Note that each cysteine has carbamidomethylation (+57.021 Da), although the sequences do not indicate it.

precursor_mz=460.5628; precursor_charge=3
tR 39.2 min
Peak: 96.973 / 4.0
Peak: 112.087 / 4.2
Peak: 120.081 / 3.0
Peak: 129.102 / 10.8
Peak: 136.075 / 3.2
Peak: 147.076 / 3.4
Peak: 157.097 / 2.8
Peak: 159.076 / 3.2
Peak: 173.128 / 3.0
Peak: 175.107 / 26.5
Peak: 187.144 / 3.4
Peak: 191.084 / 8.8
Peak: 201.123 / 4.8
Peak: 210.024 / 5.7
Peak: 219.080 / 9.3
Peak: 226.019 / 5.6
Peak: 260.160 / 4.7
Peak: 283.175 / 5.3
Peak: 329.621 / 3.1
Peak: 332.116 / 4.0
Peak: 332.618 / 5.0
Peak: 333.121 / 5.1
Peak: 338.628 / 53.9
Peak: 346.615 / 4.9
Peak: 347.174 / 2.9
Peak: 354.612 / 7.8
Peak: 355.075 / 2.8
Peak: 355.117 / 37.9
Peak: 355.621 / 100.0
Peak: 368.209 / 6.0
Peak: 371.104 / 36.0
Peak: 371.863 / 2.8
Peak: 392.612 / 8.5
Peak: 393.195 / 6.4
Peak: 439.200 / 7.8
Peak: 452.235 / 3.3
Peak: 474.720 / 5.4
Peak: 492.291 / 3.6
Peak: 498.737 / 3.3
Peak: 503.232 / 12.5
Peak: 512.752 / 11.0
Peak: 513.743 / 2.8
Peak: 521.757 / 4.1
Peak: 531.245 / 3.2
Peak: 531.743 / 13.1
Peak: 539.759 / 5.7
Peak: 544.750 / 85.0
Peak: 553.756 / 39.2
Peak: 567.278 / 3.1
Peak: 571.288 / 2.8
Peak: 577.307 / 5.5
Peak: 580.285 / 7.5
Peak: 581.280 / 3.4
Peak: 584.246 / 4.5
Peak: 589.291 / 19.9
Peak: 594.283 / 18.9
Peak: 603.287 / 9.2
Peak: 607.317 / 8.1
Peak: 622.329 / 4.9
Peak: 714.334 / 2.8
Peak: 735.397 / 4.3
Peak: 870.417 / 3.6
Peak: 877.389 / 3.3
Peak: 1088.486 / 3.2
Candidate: M[+15.9949]AGVDHIHAGTVVG
ID confidence: 65%
Other candidates: nothing close
Annotated peaks: y2-H2O = 157.097 | y2 = 175.107 | a2 = 191.084 | b2 = 219.080 | y8-H2O 2+ = 368.209 | b8 2+ = 439.200 | b9 2+ = 474.720 | b10 2+ = 503.232 | b11-H2O 2+ = 544.750 | b11 2+ = 553.756 | b12-H2O 2+ = 594.283 | b12 2+ = 603.287 | y7-H2O = 622.329 | b8 = 877.389 | b11-H2O = 1088.486

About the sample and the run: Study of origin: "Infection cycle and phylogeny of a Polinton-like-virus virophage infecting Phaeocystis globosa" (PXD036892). Proteolysis was carried out with trypsin. Fragmented by HCD.